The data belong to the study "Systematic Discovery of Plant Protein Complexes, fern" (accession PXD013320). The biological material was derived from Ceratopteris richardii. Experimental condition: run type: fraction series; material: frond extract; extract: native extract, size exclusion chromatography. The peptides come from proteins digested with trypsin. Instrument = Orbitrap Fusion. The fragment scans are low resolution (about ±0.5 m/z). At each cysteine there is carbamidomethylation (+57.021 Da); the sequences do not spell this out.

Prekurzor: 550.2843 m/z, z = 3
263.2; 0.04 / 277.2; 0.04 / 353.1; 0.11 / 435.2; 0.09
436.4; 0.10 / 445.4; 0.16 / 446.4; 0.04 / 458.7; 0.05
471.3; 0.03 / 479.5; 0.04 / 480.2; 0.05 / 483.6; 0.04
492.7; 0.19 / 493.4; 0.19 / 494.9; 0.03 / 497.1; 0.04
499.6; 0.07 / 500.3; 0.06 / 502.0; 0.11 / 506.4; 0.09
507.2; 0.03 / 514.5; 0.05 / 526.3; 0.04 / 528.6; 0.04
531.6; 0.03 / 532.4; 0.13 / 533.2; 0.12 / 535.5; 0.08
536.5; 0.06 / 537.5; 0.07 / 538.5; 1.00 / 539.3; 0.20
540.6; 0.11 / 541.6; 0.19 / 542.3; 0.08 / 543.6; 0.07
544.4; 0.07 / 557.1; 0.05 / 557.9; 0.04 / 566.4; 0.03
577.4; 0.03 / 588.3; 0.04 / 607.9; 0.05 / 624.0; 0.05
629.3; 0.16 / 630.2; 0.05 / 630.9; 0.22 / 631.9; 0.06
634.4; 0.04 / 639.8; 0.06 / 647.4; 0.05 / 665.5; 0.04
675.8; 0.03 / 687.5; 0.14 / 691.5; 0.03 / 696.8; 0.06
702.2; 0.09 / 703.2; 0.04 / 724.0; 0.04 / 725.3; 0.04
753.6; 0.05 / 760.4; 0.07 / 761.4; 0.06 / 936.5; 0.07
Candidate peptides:
1) EQIFELPTGGAAIM(+15.99)R (0.99)
Modifications: oxidation on M14
Calculated monoisotopic mass: 1647.8290 Da
Matched intensity: 29%
Cleavages seen: 8 of 14
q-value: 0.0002
Annotation: b3-H2O = 353.1 | y3 = 435.2 | y9-H2O 2+ = 436.4 | y9 2+ = 445.4 | y10-H2O 2+ = 492.7 | y10 2+ = 502.0 | y4 = 506.4 | y4 iso1 = 507.2 | y11 2+ = 566.4 | y5 = 577.4 | b5-H2O = 629.3 | b5-H2O iso1 = 630.2 | y12-H2O 2+ = 630.9 | y6 = 634.4 | b5 = 647.4 | y13-H2O 2+ = 687.5 | y7 = 691.5